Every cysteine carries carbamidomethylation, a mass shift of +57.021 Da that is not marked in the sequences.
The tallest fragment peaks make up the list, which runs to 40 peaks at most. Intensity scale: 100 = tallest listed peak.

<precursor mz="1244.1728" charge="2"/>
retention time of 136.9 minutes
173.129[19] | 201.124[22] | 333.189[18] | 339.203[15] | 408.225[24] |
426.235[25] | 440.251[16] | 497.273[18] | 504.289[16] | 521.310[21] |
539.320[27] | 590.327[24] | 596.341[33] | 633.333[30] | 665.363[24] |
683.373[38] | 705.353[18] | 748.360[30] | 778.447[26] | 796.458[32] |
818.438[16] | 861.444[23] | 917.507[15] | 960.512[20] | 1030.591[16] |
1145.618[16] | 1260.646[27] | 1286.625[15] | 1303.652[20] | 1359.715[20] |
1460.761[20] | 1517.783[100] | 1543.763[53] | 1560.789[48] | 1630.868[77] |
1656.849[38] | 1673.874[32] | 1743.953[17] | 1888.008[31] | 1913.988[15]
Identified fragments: no assignments
Top hit: not identified

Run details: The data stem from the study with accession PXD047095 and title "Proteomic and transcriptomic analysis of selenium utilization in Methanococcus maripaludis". Sample organism: Methanococcus maripaludis. Experimental condition: strain: JJ (DSM 2067); genome: CP026606; material: cells; medium: McSe medium. Proteins were proteolysed with trypsin. The mass spectrometer used was Q Exactive, with HCD as the fragmentation method.